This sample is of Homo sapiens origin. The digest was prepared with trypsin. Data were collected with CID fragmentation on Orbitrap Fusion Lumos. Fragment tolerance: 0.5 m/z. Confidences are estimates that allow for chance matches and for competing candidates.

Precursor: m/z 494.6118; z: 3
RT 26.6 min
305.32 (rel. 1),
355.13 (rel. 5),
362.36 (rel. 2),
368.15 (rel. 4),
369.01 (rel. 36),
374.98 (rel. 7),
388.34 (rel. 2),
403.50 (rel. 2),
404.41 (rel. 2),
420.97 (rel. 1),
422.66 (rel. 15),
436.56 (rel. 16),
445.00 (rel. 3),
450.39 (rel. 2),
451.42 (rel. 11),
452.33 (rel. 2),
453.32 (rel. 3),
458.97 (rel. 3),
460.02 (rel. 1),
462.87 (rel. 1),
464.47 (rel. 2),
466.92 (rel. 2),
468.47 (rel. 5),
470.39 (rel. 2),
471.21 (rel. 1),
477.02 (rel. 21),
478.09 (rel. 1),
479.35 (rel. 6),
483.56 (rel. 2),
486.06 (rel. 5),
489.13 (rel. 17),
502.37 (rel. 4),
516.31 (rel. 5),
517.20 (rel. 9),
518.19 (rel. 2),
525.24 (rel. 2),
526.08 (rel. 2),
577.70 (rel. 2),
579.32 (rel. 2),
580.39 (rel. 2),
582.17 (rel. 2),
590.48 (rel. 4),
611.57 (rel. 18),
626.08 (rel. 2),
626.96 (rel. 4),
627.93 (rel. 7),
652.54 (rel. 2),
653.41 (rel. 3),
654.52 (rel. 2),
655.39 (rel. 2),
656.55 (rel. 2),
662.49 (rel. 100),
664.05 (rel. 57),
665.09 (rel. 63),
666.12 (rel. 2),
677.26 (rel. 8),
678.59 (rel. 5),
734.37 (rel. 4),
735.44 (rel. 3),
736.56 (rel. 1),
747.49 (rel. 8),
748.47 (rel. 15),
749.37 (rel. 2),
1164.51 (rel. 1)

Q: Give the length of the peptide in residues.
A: The peptide is 7 residues long.

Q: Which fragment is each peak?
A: 611.57: y2, 436.56: b5++, 748.47: y3, 451.42: y1, 517.20: b2, 677.26: b3, 516.31: b6++, 734.37: b4, 452.33: y1 isotope, 404.41: b1, 518.19: b2 isotope, 483.56: y5++, 749.37: y3 isotope

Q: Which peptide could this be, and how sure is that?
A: {"[TMTpro]-VIC[Carbamidomethyl]GHC[Carbamidomethyl]K[TMTpro]": "98%"}

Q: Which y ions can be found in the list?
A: y1, y2, y3 and y5.

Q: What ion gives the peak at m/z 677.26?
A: The ion b3 accounts for m/z 677.26: the first 3 residues (VIC), charge 1+.